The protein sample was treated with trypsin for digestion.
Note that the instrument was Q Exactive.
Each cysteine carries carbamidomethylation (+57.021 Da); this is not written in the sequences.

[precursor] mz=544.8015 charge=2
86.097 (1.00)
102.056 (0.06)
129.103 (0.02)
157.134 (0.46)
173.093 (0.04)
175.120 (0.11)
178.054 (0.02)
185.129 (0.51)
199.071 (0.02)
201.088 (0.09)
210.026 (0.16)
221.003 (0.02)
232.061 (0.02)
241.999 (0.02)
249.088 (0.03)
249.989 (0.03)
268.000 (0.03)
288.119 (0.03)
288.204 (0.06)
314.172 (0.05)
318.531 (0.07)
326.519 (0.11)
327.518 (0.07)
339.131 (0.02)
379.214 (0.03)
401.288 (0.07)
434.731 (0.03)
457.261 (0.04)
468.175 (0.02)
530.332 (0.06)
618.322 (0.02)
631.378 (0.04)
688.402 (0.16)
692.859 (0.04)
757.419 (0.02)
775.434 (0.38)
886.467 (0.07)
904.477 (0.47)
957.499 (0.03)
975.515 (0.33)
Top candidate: IAESGTEIIR
Probability correct: 99%
PTMs: none
Elemental formula: C46H81N13O17
Monoisotopic mass: 1087.5873 Da
Mass error: +1.0 ppm
Intensity explained: 84%
Bonds covered: 9 of 9
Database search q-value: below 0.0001
Precursor neutral mass: 1087.588 Da
Assigned peaks:
86.097	imm(L/I)
102.056	imm(E)
157.134	a2
173.093	int AE-CO
175.120	y1
185.129	b2
201.088	int AE
288.119	int AES
288.204	y2
314.172	b3
379.214	y7-H2O++
401.288	y3
530.332	y4
631.378	y5
688.402	y6
757.419	y7-H2O
775.434	y7
886.467	y8-H2O
904.477	y8
957.499	y9-H2O
975.515	y9